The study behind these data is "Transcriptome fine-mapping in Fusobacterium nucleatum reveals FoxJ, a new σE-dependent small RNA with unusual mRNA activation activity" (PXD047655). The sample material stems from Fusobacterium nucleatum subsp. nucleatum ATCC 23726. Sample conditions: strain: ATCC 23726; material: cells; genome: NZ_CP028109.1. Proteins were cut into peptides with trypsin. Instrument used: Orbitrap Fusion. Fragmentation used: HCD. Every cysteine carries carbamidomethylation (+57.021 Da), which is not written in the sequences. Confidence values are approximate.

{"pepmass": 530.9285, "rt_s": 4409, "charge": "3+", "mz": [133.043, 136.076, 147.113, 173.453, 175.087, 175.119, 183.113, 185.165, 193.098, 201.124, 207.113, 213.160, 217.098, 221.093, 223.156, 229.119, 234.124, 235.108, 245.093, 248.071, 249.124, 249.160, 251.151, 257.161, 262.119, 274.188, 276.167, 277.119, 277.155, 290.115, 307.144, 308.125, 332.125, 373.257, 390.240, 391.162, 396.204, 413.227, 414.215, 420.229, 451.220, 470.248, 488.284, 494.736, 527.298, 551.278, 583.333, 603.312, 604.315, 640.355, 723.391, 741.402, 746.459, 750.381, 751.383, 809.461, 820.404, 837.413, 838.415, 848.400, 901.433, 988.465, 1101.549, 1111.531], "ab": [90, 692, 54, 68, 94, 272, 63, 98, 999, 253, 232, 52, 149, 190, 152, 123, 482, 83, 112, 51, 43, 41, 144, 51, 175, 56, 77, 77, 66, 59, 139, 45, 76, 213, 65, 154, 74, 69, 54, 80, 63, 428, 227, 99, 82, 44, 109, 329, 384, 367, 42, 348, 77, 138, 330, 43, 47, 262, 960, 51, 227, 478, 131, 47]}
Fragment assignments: {"175.12": "y1", "276.17": "y2", "413.23": "y3", "470.25": "y4", "583.33": "y5", "640.36": "y6", "741.40": "y7", "901.43": "y8", "451.22": "y8^2+", "988.47": "y9", "494.74": "y9^2+", "1101.55": "y10", "551.28": "y10^2+", "262.12": "b2", "391.16": "b3", "603.31": "b5", "396.20": "y3-17", "723.39": "y7-18", "245.09": "b2-17", "234.12": "a2", "133.04": "immonium C(cam)"}
Rank 1: NFEVLSCTGIGHTR
Estimated probability: 0.99
Elemental formula: C67H107N21O22S
Precursor error: +1.0 ppm
Cleavages seen: 12 of 13
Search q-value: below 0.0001
Organism: Fusobacterium nucleatum
Precursor neutral mass: 1589.764 Da
Residues the ladder does not order: N1-F2
Likely co-fragmented peptide: HLYIILCK (2+, m/z 530.31): y1 147.11, b2 251.15, y2 307.14, b3 414.22, y3 420.23, b4 527.30, y6 809.46